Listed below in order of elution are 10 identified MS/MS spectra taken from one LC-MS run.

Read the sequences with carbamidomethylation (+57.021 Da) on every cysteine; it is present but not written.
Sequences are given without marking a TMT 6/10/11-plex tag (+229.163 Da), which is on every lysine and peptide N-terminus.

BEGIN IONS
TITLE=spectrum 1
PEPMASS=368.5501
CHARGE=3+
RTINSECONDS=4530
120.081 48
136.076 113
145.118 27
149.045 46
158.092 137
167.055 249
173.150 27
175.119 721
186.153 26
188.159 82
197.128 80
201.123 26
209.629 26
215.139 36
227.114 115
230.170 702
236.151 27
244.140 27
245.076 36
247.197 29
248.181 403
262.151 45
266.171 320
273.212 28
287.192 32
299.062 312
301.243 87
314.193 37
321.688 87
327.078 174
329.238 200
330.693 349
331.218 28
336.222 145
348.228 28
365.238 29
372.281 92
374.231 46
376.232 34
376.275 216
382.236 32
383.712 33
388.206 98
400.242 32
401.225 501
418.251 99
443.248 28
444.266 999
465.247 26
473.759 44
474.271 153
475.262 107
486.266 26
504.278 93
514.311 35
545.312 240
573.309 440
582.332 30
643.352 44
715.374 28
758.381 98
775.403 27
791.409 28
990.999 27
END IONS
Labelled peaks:
158.092 y1-NH3
175.119 y1
201.123 internal IS
209.629 y3²⁺
230.170 intact tag
244.140 internal SR
245.076 internal DE
266.171 y4²⁺
301.243 a1
314.193 y2-NH3
321.688 y5-H2O²⁺
329.238 b1
330.693 y5²⁺
331.218 y2
388.206 y6²⁺
400.242 y3-H2O
401.225 y3-NH3
418.251 y3
444.266 b2
486.266 internal EISR
514.311 y4-NH3
545.312 a3
573.309 b3
643.352 y5-NH3
758.381 y6-NH3
775.403 y6
Peptide matches: {"VDEISRR": "99%"}
Error: -1.2 ppm
From protein: Cathepsin K (CTSK, P43235)
Protein positions: 41-47
Precursor neutral mass: 1102.628 Da
Stretches of unproven order: none

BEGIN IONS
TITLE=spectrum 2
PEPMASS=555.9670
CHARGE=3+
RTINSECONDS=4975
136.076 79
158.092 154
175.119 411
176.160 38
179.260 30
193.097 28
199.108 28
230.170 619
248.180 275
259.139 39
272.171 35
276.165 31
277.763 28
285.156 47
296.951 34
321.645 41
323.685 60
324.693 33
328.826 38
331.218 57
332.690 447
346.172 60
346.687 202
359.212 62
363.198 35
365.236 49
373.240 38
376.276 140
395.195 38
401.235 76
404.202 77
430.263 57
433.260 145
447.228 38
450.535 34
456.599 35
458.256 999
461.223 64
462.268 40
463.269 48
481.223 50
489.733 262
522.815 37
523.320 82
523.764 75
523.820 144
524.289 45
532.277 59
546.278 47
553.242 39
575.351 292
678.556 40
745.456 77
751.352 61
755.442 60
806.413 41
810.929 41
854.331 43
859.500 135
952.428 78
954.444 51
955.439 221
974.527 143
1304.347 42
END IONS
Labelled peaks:
158.092 y1-NH3
175.119 y1
230.170 intact tag
259.139 y2-NH3
276.165 y2
285.156 internal NGI
346.172 y3-NH3
346.687 b5²⁺
363.198 y3
373.240 a2
395.195 b6-H2O²⁺
401.235 b2
404.202 b6²⁺
430.263 a3
458.256 b3
461.223 b7²⁺
462.268 y4
481.223 b8-NH3²⁺
489.733 b8²⁺
546.278 b9²⁺
575.351 y5
745.456 y7
859.500 y8
974.527 y9
Peptide matches: {"GNGPHDNGIIVSTR": "99%"}
Error: -0.3 ppm
From protein: Plexin-B2 (PLXNB2, O15031)
Protein positions: 173-186
Precursor neutral mass: 1664.879 Da
Stretches of unproven order: G1-N2, P4-H5

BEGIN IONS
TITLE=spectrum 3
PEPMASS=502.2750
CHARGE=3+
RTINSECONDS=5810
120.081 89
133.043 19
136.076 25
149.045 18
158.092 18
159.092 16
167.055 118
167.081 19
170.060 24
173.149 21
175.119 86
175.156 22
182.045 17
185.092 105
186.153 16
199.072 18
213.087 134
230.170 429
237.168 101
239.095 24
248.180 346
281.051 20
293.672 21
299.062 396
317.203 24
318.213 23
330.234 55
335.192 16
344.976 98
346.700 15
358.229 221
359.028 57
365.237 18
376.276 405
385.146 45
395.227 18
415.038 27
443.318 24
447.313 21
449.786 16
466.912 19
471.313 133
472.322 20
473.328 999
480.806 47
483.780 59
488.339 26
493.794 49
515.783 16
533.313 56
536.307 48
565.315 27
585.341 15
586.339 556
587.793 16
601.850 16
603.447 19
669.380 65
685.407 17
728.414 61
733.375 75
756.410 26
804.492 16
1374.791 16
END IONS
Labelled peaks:
167.081 internal SP-H2O
185.092 internal SP
213.087 internal PD
230.170 intact tag
237.168 y2²⁺
330.234 a1
358.229 b1
376.276 y1
443.318 a2
471.313 b2
473.328 y2
586.339 b3
669.380 b4-CH4SO
685.407 y4
733.375 b4
756.410 b5-CH4SO
Peptide matches: {"QLDM[+15.9949]SPDPK": "99%"}
Error: +1.5 ppm
From protein: Collagen alpha-3(VI) chain (COL6A3, P12111)
Protein positions: 2648-2656
Precursor neutral mass: 1503.803 Da
Stretches of unproven order: P6-D7

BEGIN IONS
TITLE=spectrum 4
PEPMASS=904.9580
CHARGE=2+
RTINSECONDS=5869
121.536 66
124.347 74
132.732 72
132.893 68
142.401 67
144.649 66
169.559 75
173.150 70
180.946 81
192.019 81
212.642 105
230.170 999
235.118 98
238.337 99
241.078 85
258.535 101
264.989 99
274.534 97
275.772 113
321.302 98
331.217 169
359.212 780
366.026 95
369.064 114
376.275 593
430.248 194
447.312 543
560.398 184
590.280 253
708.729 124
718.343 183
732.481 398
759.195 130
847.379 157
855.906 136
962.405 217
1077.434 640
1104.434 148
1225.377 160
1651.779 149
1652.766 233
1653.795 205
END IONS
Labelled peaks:
230.170 intact tag
331.217 a1
359.212 b1
376.275 y1
430.248 b2
447.312 y2
560.398 y3
590.280 b3
718.343 b4
732.481 y5
847.379 b5
962.405 b6
1077.434 b7
Peptide matches: {"EACQEDDATIAK": "99%"}
Error: -0.7 ppm
From protein: Hyaluronan and proteoglycan link protein 3 (HAPLN3, Q96S86)
Protein positions: 284-295
Precursor neutral mass: 1807.901 Da
Stretches of unproven order: A8-T9

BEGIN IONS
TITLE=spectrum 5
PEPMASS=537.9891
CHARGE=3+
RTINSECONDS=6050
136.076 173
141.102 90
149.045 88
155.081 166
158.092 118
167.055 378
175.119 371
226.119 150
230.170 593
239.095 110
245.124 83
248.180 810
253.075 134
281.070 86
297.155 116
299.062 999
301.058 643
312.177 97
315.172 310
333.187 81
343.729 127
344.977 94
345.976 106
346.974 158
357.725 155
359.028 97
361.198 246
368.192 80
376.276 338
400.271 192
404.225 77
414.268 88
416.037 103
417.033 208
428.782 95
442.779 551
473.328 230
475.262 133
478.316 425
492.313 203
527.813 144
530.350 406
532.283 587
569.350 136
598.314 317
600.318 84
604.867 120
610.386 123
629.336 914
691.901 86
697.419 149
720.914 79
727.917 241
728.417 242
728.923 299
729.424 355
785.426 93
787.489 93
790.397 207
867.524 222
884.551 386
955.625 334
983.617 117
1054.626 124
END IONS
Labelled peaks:
158.092 y1-NH3
175.119 y1
226.119 internal PGA
230.170 intact tag
245.124 y2-NH3
297.155 internal PGAA
315.172 y7²⁺
333.187 y3
357.725 b4²⁺
368.192 internal PGAAA
404.225 y4
414.268 b5²⁺
442.779 b6²⁺
475.262 y5
492.313 b7²⁺
532.283 y6
569.350 b9²⁺
604.867 b10²⁺
610.386 b3-NH3
629.336 y7
697.419 b4-NH3
785.426 y9
867.524 b6-NH3
884.551 b6
955.625 a7
983.617 b7
Peptide matches: {"RLQSLGVPGAAASR": "99%"}
Error: +2.2 ppm
From protein: Magnesium-dependent phosphatase 1 (MDP1, Q86V88)
Protein positions: 57-70
Precursor neutral mass: 1610.945 Da
Stretches of unproven order: R1-S4, A12-S13

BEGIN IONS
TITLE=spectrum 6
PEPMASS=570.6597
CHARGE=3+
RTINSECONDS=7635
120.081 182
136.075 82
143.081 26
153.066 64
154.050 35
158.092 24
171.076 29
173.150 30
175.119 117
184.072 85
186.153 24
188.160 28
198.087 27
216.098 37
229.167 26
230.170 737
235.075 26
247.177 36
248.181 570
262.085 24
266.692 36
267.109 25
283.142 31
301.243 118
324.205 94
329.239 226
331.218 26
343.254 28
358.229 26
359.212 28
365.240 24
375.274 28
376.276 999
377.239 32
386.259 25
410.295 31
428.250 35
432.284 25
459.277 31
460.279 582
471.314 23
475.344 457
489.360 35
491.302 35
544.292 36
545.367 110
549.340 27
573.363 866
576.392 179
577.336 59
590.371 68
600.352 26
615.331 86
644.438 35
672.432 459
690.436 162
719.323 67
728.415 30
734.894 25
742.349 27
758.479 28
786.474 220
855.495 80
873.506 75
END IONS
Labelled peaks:
198.087 internal NT-H2O
216.098 internal NT
230.170 intact tag
235.075 internal SM[+15.9949]
262.085 internal M[+15.9949]N
301.243 a1
329.239 b1
376.276 y1
432.284 a2
460.279 b2
475.344 y2
545.367 a3
573.363 b3
576.392 y3
644.438 a4
672.432 b4
690.436 y4
758.479 a5
786.474 b5
855.495 b6-H2O
873.506 b6
Peptide matches: {"VMLVNSM[+15.9949]NTVK": "99%"}
Error: -2.8 ppm
From protein: Vinculin (VCL, P18206)
Protein positions: 189-199
Precursor neutral mass: 1708.957 Da
Stretches of unproven order: none

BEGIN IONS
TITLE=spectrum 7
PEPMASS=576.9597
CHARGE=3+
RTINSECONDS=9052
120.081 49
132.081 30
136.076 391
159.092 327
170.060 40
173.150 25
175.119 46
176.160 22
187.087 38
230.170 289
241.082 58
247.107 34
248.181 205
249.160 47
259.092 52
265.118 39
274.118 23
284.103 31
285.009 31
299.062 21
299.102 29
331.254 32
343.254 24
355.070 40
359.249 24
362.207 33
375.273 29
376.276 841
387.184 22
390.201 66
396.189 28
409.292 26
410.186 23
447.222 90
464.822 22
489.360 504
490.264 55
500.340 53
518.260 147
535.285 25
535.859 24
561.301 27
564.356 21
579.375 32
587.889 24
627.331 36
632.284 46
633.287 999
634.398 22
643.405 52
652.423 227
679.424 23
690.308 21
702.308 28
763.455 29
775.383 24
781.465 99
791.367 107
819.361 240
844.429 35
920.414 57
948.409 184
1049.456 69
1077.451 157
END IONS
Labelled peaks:
136.076 Y immonium
159.092 W immonium
230.170 intact tag
241.082 internal EE-H2O
259.092 internal EE
359.249 y1-NH3
362.207 a1
376.276 y1
390.201 b1
447.222 b2
489.360 y2
490.264 a3
518.260 b3
633.287 b4
652.423 y3
763.455 y4-H2O
781.465 y4
791.367 a5
819.361 b5
920.414 a6
948.409 b6
1049.456 a7
1077.451 b7
Peptide matches: {"CGADWEEYIK": "99%"}
Error: -1.3 ppm
From protein: Damage-control phosphatase ARMT1 (ARMT1, Q9H993)
Protein positions: 315-324
Precursor neutral mass: 1727.857 Da
Stretches of unproven order: none

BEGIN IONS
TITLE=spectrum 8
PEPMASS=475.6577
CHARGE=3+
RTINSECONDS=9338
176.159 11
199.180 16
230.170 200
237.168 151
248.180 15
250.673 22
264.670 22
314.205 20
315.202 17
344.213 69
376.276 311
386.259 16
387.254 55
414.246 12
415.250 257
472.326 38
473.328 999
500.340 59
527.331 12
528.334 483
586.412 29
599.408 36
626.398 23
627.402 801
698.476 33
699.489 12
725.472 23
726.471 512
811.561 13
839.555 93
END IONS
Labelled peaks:
230.170 intact tag
237.168 y2²⁺
344.213 b1
376.276 y1
387.254 a2
415.250 b2
473.328 y2
500.340 a3
528.334 b3
586.412 y3
599.408 a4
627.402 b4
698.476 a5
726.471 b5
811.561 a6
839.555 b6
Peptide matches: {"NAIVVLIPK": "99%"}
Error: -1.4 ppm
From protein: Exosome complex exonuclease RRP44 (DIS3, Q9Y2L1)
Protein positions: 858-866
Precursor neutral mass: 1423.951 Da
Stretches of unproven order: none

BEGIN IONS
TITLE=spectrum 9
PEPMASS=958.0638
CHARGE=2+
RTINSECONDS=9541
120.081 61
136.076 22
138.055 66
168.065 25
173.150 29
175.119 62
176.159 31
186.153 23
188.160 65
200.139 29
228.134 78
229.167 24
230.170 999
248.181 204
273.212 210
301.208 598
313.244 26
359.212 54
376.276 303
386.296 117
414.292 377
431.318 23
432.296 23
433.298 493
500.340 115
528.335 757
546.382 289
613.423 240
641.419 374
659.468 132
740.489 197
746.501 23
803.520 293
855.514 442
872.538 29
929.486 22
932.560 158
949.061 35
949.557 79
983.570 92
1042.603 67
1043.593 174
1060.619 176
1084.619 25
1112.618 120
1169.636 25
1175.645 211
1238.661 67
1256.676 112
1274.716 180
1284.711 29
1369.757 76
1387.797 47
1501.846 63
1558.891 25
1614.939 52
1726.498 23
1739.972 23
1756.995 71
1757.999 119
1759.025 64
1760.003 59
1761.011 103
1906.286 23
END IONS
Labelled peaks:
200.139 internal LN-CO
228.134 internal LN
230.170 intact tag
273.212 a1
301.208 b1
376.276 y1
386.296 a2
414.292 b2
433.298 y2
500.340 a3
528.335 b3
546.382 y3
613.423 a4
641.419 b4
659.468 y4
740.489 b5
746.501 y5
803.520 y6
855.514 b6
932.560 y7
949.061 precursor-H2O²⁺
949.557 precursor-NH3²⁺
983.570 b7
1042.603 y8-H2O
1043.593 y8-NH3
1060.619 y8
1084.619 a8
1112.618 b8
1169.636 b9
1175.645 y9
1238.661 b10-H2O
1256.676 b10
1274.716 y10
1369.757 b11
1387.797 y11
1501.846 y12
1614.939 y13
Peptide matches: {"ALNIVDQEGSLLGK": "99%"}
Error: -3.2 ppm
From protein: SURP and G-patch domain-containing protein 2 (SUGP2, Q8IX01)
Protein positions: 215-228
Precursor neutral mass: 1914.113 Da
Stretches of unproven order: none

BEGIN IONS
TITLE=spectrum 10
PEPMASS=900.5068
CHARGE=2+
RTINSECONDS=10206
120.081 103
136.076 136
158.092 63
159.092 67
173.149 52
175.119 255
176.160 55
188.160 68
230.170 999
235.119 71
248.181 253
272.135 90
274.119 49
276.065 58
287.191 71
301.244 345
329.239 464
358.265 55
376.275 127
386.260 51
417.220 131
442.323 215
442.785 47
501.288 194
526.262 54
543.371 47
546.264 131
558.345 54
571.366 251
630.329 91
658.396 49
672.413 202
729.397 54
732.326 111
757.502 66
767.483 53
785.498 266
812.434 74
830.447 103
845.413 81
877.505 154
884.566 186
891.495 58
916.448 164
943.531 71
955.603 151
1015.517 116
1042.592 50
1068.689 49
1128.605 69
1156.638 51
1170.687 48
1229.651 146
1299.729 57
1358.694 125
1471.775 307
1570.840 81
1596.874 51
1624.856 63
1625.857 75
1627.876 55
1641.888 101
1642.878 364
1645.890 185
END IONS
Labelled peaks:
158.092 y1-NH3
175.119 y1
230.170 intact tag
272.135 y2-NH3
301.244 a1
329.239 b1
417.220 y3
442.323 b2
543.371 a3
546.264 y4
571.366 b3
672.413 b4
732.326 y6
757.502 a5
767.483 b5-H2O
785.498 b5
845.413 y7
884.566 b6
891.495 precursor-H2O²⁺
916.448 y8
955.603 b7
1015.517 y9
1068.689 b8
1128.605 y10
1229.651 y11
1358.694 y12
1471.775 y13
Peptide matches: {"VLETLVALGEEQNR": "99%"}
Error: -0.1 ppm
From protein: HEAT repeat-containing protein 5B (HEATR5B, Q9P2D3)
Protein positions: 1958-1971
Precursor neutral mass: 1798.999 Da
Stretches of unproven order: G9-E10, Q12-N13

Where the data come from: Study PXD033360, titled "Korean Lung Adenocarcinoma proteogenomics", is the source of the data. Origin (species): Homo sapiens. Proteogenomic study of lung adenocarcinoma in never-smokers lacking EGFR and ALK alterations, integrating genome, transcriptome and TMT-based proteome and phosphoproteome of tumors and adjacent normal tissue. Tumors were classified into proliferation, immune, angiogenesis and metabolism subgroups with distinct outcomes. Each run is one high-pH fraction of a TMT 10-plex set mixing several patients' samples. Recorded for this sample: material: lung tissue; clinical group: never-smoker lung adenocarcinoma without EGFR or ALK alteration; extract: tryptic peptides, high-pH reversed-phase fraction, global proteome; fraction: 5. Digestion enzyme: trypsin. Mass spectrometer Q Exactive, fragmentation HCD.